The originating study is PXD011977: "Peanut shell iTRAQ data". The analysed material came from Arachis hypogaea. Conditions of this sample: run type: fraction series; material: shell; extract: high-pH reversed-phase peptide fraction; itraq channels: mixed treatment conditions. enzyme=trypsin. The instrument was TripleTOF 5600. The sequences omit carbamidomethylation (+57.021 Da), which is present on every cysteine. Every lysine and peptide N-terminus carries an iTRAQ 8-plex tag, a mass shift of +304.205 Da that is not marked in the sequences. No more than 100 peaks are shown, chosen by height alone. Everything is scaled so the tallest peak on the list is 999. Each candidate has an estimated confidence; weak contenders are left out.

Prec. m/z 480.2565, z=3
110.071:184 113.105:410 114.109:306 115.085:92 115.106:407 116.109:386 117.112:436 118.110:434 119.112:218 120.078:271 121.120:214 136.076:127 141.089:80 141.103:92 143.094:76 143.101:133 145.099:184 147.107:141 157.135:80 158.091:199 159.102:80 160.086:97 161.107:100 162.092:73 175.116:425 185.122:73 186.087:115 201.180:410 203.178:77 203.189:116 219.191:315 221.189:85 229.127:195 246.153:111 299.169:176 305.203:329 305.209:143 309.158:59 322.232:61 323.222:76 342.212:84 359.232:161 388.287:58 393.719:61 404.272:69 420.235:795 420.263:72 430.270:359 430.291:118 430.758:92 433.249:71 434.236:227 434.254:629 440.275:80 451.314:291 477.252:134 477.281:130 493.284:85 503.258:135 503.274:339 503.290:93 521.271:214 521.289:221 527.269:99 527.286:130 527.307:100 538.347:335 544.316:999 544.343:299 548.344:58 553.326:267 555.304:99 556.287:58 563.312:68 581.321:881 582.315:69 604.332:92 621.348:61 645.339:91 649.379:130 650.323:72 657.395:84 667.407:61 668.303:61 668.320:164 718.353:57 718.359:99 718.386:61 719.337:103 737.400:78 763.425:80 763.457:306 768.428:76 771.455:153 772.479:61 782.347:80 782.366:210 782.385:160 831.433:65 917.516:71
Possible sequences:
1. DTM[+15.9949]NINALAR [near certain, 99%]
Modified residues: oxidation on M3; Molecular formula: C52[13C]7H103N18[15N]O20S; Calculated monoisotopic mass: 1437.7553 Da; Mass error: -5.3 ppm; Matched intensity: 44%; Cleavages seen: 9 of 9; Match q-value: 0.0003; Order taken from the database: none
Fragment annotation: 175.116 -> y1, 246.153 -> y2, 359.232 -> y3, 430.270 -> y4, 544.316 -> y5, 657.395 -> y6, 771.455 -> y7, 420.235 -> b1, 521.289 -> b2, 668.320 -> b3, 782.366 -> b4, 158.091 -> y1-NH3, 229.127 -> y2-NH3, 342.212 -> y3-NH3, 527.286 -> y5-NH3, 503.274 -> b2-H2O, 718.359 -> b4-CH4SO, 493.284 -> a2, 299.169 -> int(INA), 305.209 -> whole tag, 113.105 -> reporter, 114.109 -> reporter, 115.106 -> reporter, 116.109 -> reporter, 117.112 -> reporter, 118.110 -> reporter, 119.112 -> reporter, 121.120 -> reporter